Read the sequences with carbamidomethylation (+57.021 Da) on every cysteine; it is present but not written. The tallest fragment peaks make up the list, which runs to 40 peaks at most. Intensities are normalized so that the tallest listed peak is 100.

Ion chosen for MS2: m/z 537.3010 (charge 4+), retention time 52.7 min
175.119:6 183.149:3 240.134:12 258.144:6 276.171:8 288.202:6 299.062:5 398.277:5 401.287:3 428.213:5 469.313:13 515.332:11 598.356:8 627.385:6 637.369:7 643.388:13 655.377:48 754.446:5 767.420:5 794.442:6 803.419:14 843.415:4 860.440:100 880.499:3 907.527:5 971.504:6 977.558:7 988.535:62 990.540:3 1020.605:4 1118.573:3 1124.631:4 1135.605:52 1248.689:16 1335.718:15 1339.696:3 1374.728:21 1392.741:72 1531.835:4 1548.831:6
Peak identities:
y1+	175.119
int. GSL-H2O	240.134
int. GSL	258.144
int. FK	276.171
y2+	288.202
b4+	398.277
y3+	401.287
b5+	469.313
y4+	515.332
b6+	598.356
a7+	627.385
b7-H2O+	637.369
y6+	643.388
b7+	655.377
b8+	754.446
b9-NH3+	794.442
y7+	803.419
y8-NH3+	843.415
y8+	860.440
y9-NH3+	971.504
y9+	988.535
y10-NH3+	1118.573
y10+	1135.605
y11+	1248.689
y12+	1335.718
y13-H2O+	1374.728
y13+	1392.741
y15+	1548.831
Shortlist: {"KVVAAEGVGSLFKGCGANILR": 0.99}
Modified residues: only the fixed ones | Calculated mass: 2145.1728 Da | Intensity explained: 91% | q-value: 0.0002 | Source protein: ADP/ATP translocase (PET9, Q5A516) | Protein positions: 257-277 | Organism: Candida albicans | Neutral mass: 2145.175 Da | Stretches of unproven order: K1-A4, G16-A17

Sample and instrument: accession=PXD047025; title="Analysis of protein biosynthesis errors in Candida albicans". Organism: Candida albicans. Experimental condition: strain: T0; genotype: wild type; material: cells; medium: YPD; time: exponential phase (OD 1.0-1.5). Digested with trypsin. Spectra were acquired on Q Exactive.